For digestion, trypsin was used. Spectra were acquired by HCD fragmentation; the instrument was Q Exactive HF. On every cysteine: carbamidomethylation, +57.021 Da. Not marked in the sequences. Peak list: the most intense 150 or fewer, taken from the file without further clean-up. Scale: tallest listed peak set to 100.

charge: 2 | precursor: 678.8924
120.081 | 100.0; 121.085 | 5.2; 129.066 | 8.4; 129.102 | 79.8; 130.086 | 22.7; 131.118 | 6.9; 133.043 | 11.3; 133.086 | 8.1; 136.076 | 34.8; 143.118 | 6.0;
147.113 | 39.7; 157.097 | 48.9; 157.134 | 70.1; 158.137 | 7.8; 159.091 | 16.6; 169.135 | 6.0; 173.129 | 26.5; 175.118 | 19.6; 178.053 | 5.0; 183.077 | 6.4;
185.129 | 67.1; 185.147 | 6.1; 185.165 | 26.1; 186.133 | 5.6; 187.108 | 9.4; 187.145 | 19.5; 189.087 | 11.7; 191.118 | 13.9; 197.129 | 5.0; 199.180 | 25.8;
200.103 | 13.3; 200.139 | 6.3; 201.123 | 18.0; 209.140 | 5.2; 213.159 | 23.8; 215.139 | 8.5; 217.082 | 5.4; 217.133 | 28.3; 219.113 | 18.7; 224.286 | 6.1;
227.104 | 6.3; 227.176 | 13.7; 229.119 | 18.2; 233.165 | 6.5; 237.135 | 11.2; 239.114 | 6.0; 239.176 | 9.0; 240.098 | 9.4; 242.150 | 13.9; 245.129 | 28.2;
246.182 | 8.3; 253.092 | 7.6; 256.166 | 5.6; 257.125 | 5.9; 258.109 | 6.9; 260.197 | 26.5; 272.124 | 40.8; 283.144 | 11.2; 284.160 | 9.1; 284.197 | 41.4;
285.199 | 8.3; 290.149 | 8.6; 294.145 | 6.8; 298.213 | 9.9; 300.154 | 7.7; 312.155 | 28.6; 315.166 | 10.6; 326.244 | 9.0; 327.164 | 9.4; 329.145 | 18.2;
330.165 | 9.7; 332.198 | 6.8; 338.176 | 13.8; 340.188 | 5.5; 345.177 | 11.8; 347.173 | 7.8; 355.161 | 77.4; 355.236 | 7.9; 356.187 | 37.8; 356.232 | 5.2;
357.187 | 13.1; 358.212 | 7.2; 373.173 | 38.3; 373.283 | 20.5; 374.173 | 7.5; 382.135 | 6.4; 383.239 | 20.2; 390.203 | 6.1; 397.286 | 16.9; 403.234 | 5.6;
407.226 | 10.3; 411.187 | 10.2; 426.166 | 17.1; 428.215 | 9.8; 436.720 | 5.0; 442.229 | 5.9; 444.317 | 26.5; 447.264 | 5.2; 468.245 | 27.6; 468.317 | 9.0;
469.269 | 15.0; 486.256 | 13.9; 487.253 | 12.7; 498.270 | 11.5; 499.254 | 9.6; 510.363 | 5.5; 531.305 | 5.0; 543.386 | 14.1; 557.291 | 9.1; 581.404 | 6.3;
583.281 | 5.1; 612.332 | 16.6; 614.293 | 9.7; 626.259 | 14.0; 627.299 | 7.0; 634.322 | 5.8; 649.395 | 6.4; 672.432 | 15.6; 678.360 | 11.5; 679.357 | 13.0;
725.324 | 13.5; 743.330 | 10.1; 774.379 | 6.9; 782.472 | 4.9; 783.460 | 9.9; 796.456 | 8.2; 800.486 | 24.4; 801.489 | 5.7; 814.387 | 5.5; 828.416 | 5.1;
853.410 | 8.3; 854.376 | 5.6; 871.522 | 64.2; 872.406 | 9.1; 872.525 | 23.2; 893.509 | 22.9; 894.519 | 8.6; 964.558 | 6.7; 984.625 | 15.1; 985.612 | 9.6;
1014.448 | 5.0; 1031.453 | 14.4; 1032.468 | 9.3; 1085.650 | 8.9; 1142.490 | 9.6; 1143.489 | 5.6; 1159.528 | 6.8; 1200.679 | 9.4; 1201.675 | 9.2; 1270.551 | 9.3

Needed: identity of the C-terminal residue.
Lysine, symbol K.

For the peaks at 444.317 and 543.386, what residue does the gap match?
Taking the difference yields 99.069, in agreement with valine (V), residue mass 99.068.

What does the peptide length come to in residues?
12 residues long.

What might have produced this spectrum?
(carb)-LDTLAQEVALLK
Certainty: strong

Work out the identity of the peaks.
129.102 a1
130.086 y1-NH3
147.113 y1
157.097 b1
260.197 y2
272.124 b2
284.197 int(VAL)
285.199 int(VAL) iso1
298.213 int(ALL)
300.154 int(EVA)
312.155 int(DTL-H2O)
329.145 int(AQE)
330.165 int(DTL)
345.177 a3
355.161 b3-H2O
373.173 b3
373.283 y3
374.173 b3 iso1
428.215 int(AQEV)
442.229 int(LAQE)
444.317 y4
468.245 b4-H2O
486.256 b4
543.386 y5
557.291 b5
672.432 y6
782.472 y7-H2O
783.460 y7-NH3
800.486 y7
801.489 y7 iso1
814.387 b7
871.522 y8
872.525 y8 iso1
1085.650 y10
1200.679 y11
1201.675 y11 iso1

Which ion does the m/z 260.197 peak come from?
For m/z 260.197, the assignment is y2: the last 2 residues (LK), charge 1+.